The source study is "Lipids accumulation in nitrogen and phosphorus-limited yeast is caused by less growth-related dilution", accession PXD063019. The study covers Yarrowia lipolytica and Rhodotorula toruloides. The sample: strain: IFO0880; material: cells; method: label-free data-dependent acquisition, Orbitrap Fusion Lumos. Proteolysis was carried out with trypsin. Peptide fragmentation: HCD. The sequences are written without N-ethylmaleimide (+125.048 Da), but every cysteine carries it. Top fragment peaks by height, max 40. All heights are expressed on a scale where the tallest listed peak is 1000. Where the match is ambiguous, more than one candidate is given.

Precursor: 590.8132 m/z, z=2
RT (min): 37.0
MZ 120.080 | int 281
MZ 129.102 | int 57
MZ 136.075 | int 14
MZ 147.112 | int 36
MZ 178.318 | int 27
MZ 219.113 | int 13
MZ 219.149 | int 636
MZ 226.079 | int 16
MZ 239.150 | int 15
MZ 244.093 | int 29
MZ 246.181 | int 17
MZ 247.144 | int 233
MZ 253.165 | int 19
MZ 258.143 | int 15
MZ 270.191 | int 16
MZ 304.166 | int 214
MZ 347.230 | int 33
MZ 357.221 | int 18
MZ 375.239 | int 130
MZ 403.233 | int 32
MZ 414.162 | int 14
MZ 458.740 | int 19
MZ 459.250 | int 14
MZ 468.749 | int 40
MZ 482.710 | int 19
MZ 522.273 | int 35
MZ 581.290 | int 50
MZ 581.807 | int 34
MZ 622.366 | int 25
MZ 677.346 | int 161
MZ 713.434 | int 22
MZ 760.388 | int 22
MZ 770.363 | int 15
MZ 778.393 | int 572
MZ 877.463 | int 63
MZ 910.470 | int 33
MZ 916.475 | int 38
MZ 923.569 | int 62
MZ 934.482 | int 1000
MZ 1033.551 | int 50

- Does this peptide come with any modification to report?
  No.

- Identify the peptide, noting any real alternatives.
  FVGVTSGGETVK [99%]

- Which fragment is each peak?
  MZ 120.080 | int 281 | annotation imm F
MZ 129.102 | int 57 | annotation y1-H2O
MZ 136.075 | int 14 | annotation ?
MZ 147.112 | int 36 | annotation y1
MZ 178.318 | int 27 | annotation ?
MZ 219.113 | int 13 | annotation ?
MZ 219.149 | int 636 | annotation a2
MZ 226.079 | int 16 | annotation ?
MZ 239.150 | int 15 | annotation ?
MZ 244.093 | int 29 | annotation GGE internal
MZ 246.181 | int 17 | annotation y2
MZ 247.144 | int 233 | annotation b2
MZ 253.165 | int 19 | annotation ?
MZ 258.143 | int 15 | annotation GVT internal
MZ 270.191 | int 16 | annotation ?
MZ 304.166 | int 214 | annotation b3
MZ 347.230 | int 33 | annotation y3
MZ 357.221 | int 18 | annotation ?
MZ 375.239 | int 130 | annotation a4
MZ 403.233 | int 32 | annotation b4
MZ 414.162 | int 14 | annotation ?
MZ 458.740 | int 19 | annotation y10-H2O²⁺
MZ 459.250 | int 14 | annotation ?
MZ 468.749 | int 40 | annotation ?
MZ 482.710 | int 19 | annotation ?
MZ 522.273 | int 35 | annotation ?
MZ 581.290 | int 50 | annotation ?
MZ 581.807 | int 34 | annotation prec-H2O²⁺
MZ 622.366 | int 25 | annotation ?
MZ 677.346 | int 161 | annotation y7
MZ 713.434 | int 22 | annotation ?
MZ 760.388 | int 22 | annotation y8-H2O
MZ 770.363 | int 15 | annotation ?
MZ 778.393 | int 572 | annotation y8
MZ 877.463 | int 63 | annotation y9
MZ 910.470 | int 33 | annotation ?
MZ 916.475 | int 38 | annotation y10-H2O
MZ 923.569 | int 62 | annotation ?
MZ 934.482 | int 1000 | annotation y10
MZ 1033.551 | int 50 | annotation y11

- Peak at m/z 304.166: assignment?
  At m/z 304.166: b3, corresponding to the first 3 residues (FVG), charge 1+.

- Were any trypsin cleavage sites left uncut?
  Zero missed sites.